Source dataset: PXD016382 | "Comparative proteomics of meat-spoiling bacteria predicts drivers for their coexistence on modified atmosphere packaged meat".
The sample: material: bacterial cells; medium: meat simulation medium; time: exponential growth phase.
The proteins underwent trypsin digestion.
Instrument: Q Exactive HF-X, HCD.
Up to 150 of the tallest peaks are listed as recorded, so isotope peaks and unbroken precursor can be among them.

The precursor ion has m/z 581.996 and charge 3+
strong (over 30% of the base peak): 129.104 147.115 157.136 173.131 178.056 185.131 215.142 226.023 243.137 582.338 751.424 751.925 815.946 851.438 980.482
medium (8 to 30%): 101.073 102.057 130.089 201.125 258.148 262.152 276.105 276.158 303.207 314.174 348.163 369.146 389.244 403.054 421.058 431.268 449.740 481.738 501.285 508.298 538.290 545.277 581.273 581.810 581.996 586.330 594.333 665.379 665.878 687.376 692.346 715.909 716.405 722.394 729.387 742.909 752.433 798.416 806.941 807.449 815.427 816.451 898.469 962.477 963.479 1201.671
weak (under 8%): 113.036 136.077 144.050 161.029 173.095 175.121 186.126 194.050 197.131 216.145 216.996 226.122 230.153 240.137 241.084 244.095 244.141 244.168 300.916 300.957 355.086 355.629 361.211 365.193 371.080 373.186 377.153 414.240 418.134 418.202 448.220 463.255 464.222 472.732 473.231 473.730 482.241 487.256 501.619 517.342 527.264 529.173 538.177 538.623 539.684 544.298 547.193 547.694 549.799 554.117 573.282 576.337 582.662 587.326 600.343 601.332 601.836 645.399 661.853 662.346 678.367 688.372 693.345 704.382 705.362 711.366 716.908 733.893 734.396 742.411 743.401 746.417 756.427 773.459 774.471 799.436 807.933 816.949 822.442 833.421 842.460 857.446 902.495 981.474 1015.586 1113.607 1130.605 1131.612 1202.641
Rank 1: LEATKADLEQQKLEK, 99%
Calculated monoisotopic mass: 1742.9414 Da
Cleavages seen: 14 of 14
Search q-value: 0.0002
Protein: NlpC/P60 family protein (RAK27_08895, A0AAW9JQM7)
Observed mass: 1742.966 Da
Order not shown by the fragments: none
Identified fragments: [(101.07, "immonium Q"), (102.06, "immonium E"), (129.10, "y1-H2O"), (130.09, "y1-NH3"), (147.12, "y1"), (215.14, "a2"), (216.15, "a2 iso1"), (243.14, "b2"), (244.14, "b2 iso1"), (258.15, "y2-H2O"), (276.16, "y2"), (314.17, "b3"), (365.19, "b7 2+"), (389.24, "y3"), (501.29, "y13 3+"), (501.62, "y13 3+ iso1"), (508.30, "y8 2+"), (517.34, "y4"), (544.30, "y14 3+"), (582.00, "p 3+"), (601.33, "y10 2+"), (601.84, "y10 2+ iso1"), (645.40, "y5"), (665.38, "y11 2+"), (665.88, "y11 2+ iso1"), (678.37, "b12 2+"), (711.37, "b7-H2O"), (715.91, "y12 2+"), (716.41, "y12 2+ iso1"), (716.91, "y12 2+ iso2"), (729.39, "b7"), (742.41, "y13-H2O 2+"), (742.91, "y13-NH3 2+"), (751.42, "y13 2+"), (751.93, "y13 2+ iso1"), (752.43, "y13 2+ iso2"), (756.43, "y6-NH3"), (773.46, "y6"), (799.44, "b14 2+"), (806.94, "y14-H2O 2+"), (807.45, "y14-H2O 2+ iso1"), (815.95, "y14 2+"), (816.45, "y14 2+ iso1"), (816.95, "y14 2+ iso2"), (842.46, "b8"), (902.50, "y7"), (1015.59, "y8"), (1130.61, "y9"), (1131.61, "y9 iso1"), (1201.67, "y10")]
Likely interfering peptide: SIM(+15.99)QTPQVDK/2 at m/z 581.80, with b2 201.13, b3 348.16, y3 361.21, y5 586.33, y6 687.38, y8 962.48